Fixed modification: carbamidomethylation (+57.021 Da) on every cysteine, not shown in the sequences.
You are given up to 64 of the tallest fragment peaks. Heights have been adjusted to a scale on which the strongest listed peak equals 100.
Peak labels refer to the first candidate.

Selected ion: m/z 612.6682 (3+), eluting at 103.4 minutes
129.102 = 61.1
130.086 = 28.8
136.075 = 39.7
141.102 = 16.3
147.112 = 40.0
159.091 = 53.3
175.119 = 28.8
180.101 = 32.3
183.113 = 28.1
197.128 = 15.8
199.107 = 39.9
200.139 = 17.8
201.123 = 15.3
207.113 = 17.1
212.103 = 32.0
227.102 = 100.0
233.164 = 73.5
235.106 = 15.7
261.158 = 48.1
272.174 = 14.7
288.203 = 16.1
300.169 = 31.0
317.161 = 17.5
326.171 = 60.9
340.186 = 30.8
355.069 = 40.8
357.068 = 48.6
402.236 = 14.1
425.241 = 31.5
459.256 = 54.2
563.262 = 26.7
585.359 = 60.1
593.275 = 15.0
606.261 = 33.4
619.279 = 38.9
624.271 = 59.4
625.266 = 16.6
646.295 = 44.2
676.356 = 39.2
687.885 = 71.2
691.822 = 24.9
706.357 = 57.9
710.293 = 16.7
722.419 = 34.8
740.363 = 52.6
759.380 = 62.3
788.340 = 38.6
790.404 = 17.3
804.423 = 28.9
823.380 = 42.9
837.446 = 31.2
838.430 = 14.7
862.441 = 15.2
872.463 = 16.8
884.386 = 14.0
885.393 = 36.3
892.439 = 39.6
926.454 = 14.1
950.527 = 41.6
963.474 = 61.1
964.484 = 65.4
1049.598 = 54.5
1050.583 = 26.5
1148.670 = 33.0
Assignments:
147.112 → y1+ +K
585.359 → y5+
722.419 → y6+ +H
837.446 → y7+ +D
950.527 → y8+ +L
1049.598 → y9+ +V
1148.670 → y10+ +V
687.885 → y12++ +PE
129.102 → y1-H2O+
130.086 → y1-NH3+
Proposed peptides: {"AGSFVPEVVLDHPELVK": "99%"}
Mods: none | Error: -0.1 ppm | Intensity explained: 20% | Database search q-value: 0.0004 | Protein: BHMT (MEDL_17607, A0A8S3R7I7) | Organism: Mytilus edulis | Order taken from the database: A1-V5, P6-E7, P13-V16

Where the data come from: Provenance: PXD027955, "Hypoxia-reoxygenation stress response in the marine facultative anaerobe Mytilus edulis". The sample is from Mytilus edulis. Experimental condition: material: digestive gland mitochondria; extract: phosphoprotein enrichment; treatment: hypoxia-reoxygenation (10 min anoxia, 15 min reoxygenation). Proteins were digested with trypsin. For these measurements the instrument was Q Exactive.